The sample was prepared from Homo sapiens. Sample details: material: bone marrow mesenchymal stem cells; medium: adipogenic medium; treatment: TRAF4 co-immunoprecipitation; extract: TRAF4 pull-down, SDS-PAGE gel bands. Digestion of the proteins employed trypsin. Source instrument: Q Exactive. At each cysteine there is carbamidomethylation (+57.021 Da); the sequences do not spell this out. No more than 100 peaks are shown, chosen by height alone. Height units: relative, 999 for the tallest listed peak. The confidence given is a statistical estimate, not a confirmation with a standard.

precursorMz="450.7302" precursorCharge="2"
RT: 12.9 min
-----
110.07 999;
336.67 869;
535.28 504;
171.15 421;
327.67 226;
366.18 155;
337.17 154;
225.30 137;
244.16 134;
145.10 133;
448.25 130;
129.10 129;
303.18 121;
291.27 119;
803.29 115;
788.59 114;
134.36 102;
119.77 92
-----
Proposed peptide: DIHSSVSR, probability 0.90
PTMs: none
Molecular formula: C36H61N13O14
Theoretical neutral mass: 899.4461 Da
Matched intensity: 62%
Measured neutral mass: 899.446 Da
Marked peaks:
448.25  y4
535.28  y5
336.67  y6²⁺
366.18  b3
327.67  y6-H2O²⁺
110.07  imm H